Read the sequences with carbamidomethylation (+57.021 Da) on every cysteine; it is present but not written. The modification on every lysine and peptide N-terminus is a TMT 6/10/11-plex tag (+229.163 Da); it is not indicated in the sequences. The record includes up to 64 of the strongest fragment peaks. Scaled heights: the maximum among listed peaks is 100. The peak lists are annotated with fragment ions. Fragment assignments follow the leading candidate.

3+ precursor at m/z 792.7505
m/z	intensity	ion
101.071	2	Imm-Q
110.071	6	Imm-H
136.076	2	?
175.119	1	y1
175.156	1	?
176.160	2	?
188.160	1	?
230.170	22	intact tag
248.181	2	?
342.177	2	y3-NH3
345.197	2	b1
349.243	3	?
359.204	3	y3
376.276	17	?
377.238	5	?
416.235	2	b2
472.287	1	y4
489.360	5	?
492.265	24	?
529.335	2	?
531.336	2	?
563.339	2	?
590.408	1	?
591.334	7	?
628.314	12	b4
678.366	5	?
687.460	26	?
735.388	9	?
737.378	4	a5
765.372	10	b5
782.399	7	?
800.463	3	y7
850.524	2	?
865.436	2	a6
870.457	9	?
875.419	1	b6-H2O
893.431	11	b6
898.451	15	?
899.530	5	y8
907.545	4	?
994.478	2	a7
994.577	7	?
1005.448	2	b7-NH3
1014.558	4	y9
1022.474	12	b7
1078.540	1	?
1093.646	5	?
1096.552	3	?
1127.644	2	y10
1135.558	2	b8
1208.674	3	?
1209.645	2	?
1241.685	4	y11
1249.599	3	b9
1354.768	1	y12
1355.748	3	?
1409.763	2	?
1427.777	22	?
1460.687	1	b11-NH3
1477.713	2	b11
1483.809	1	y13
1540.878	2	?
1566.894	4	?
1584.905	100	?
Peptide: DAPDHQELNLDVSLQLPSR, probability 99%
Precursor error: +0.5 ppm
Backbone bonds with an ion: 14 of 18
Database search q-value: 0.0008

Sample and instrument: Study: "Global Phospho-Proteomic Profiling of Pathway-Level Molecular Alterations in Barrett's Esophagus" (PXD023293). This one is from Homo sapiens. Digestion protease: trypsin. Instrument: Q Exactive HF-X. Fragments with a clear isotope pattern were recalculated as singly charged ions.